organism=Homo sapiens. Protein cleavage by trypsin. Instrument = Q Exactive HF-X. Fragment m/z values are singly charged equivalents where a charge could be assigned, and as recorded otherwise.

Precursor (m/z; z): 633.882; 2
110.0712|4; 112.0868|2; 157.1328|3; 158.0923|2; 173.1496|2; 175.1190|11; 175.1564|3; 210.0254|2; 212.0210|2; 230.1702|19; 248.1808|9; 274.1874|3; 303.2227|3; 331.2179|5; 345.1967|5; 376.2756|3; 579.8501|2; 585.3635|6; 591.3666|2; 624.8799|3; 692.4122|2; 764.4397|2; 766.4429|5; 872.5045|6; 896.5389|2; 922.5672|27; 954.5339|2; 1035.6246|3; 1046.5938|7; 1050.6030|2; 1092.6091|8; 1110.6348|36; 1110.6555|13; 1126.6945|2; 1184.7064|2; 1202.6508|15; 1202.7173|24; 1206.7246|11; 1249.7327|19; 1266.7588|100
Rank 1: [TMT6plex]-DGK[TMT6plex]LYGR (highly likely, 85%); alternatively something else (less likely, 15%)
Mods: a TMT 6/10/11-plex tag on the N-terminus and a TMT 6/10/11-plex tag on K3; Calculated monoisotopic mass: 1265.7498 Da; Matched intensity: 46%; Measured neutral mass: 1265.749 Da
Labelled peaks: 175.1190 y1; 922.5672 y6; 345.1967 b1; 1035.6246 b5; 158.0923 y1-17; 624.8799 parent-18^2; 1266.7588 parent; 112.0868 immonium R-17; 230.1702 tag ion